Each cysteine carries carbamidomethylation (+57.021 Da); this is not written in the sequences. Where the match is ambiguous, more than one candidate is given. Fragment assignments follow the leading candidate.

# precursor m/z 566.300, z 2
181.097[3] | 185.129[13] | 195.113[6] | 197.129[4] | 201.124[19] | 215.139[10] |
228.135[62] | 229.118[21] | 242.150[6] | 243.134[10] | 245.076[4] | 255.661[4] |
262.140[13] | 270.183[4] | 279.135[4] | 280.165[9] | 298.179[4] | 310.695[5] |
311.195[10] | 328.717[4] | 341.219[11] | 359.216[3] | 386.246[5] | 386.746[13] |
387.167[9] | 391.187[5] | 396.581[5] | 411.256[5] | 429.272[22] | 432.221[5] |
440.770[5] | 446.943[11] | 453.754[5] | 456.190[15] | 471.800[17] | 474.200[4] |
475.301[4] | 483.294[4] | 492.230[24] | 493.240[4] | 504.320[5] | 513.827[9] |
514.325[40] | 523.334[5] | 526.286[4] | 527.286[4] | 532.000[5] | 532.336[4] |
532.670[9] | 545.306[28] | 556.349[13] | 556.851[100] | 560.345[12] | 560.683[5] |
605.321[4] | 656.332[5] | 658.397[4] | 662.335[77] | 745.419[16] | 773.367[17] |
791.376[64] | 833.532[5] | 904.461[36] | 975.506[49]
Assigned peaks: y2 262.140; y3 391.187; y4 492.230; y5 605.321; y6 662.335; y7 791.376; y8 904.461; y9 975.506; b2 228.135; b3 341.219; b5 527.286; y7-H2O 773.367; internal-AL 185.129; internal-LT-H2O 197.129; internal-LT 215.139; internal-LE 243.134; internal-ED 245.076
Peptide candidates:
1. [+43.0058]-LALEGLTEDK: confident
Modified residues: carbamylation on the N-terminus; Calculated mass: 1130.5819 Da; Protein's organism: Homo sapiens; Measured neutral mass: 1130.585 Da; Residues the ladder does not order: D9-K10

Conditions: Species: Homo sapiens. Proteins were cut into peptides with trypsin. Fragmentation | HCD.